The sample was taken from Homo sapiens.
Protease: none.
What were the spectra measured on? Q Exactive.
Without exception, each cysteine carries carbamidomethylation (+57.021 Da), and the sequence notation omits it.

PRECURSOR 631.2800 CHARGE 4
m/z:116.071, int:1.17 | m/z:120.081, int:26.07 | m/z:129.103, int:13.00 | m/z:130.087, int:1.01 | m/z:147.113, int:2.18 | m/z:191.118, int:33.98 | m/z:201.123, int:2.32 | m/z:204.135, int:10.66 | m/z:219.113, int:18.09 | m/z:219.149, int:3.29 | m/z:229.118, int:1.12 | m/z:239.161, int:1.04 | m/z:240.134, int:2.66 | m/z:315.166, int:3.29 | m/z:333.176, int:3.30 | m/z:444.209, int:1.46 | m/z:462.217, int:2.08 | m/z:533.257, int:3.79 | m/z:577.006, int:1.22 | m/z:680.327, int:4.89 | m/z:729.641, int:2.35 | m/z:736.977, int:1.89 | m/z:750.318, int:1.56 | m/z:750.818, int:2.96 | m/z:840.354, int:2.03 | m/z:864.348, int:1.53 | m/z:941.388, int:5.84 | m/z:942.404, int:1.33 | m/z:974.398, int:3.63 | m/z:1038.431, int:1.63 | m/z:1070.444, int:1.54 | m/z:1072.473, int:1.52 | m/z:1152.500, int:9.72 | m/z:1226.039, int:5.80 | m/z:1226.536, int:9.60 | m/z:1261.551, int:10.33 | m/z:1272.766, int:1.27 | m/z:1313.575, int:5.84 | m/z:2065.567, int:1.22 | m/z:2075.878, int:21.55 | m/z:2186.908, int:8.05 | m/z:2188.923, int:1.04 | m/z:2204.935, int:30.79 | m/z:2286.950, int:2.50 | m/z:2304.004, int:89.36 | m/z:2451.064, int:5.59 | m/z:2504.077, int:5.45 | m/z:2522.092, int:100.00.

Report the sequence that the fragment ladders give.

From precursor m/z 631.2800 and charge 4+, the neutral mass comes to 2521.091 Da.

y ions, from the C-terminus, starting at water plus a proton (19.018):
y1 147.113: +128.095 = K
y2 204.135: +57.022 = G
y3 333.176: +129.041 = E
y4 462.217: +129.041 = E
y5 533.257: +71.040 = A
y6 680.327: +147.070 = F
y7 840.354: +160.027 = C(+57.02)
y8 941.388: +101.034 = T
y9 1070.444: +129.056 = E
y11 1313.575: +243.131 = perhaps D + K, or R + S (order unknown)
y? 2075.878: +762.303 = an unread stretch
y? 2204.935: +129.057 = E
y? 2304.004: +99.069 = V
y? 2451.064: +147.060 = F
From the last y ion up to MH+: 71.03 = A

Putting the steps together: AFVE[gap 762.303][gap 243.131]ETCFAEEGK. This is not a full sequence.

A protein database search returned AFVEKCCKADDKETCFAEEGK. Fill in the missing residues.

762.303 = KC(cam)C(cam)KAD (calculated 762.315)
243.131 = DK (calculated 243.122)
Calculated mass 2521.092 Da; observed 2521.091 Da.

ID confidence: 99%
Fragment ions: 147.113 (y1), 204.135 (y2), 333.176 (y3), 462.217 (y4), 533.257 (y5), 680.327 (y6), 840.354 (y7), 941.388 (y8), 1070.444 (y9), 1313.575 (y11), 750.318 (y13^2+), 974.398 (y16^2+), 2075.878 (y17), 1038.431 (y17^2+), 2204.935 (y18), 2304.004 (y19), 1152.500 (y19^2+), 2451.064 (y20), 1226.039 (y20^2+), 219.113 (b2), 129.103 (y1-H2O), 130.087 (y1-NH3), 315.166 (y3-H2O), 444.209 (y4-H2O), 2186.908 (y18-H2O), 2286.950 (y19-NH3), 191.118 (a2), 1261.551 (p^2+), 2522.092 (p), 201.123 (int(VE-CO)), 229.118 (int(VE)), 120.081 (immonium F), 1226.536 (y20^2+ isotope)